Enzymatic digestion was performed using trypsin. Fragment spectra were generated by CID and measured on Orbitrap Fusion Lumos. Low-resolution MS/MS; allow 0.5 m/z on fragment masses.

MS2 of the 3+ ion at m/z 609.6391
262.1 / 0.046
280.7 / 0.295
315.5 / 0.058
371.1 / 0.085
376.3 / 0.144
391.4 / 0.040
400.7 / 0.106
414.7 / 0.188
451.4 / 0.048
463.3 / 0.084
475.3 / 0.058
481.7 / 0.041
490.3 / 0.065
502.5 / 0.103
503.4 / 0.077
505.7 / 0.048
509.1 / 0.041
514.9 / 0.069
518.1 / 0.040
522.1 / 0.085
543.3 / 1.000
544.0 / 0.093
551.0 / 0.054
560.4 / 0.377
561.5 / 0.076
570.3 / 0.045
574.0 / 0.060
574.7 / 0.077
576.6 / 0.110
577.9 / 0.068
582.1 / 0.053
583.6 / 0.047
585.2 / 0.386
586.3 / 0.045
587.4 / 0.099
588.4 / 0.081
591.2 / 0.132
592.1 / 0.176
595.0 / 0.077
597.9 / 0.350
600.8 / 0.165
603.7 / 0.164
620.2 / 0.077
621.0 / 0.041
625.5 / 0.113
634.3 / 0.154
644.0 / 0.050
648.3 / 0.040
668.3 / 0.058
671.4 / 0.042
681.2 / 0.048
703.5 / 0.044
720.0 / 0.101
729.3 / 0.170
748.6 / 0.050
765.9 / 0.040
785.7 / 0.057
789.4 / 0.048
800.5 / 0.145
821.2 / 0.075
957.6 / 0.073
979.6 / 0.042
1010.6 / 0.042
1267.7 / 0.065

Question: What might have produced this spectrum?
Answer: ASVLDTSM(+15.99)SAGSGSPSK(+229.16) (near certain, 99%)

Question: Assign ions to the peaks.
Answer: 280.7 (y3^2), 371.1 (b4), 376.3 (y1), 463.3 (y2), 490.3 (b10^2), 543.3 (y3-NH3), 560.4 (y3), 561.5 (y3+i), 587.4 (b6), 591.2 (b13^2), 603.7 (precursor-H2O^3), 625.5 (b14-H2O^2), 634.3 (b14^2), 671.4 (y12^2), 720.0 (y13-H2O^2), 729.3 (y13^2), 979.6 (b10), 1267.7 (b14)

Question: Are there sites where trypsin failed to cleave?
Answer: It has none.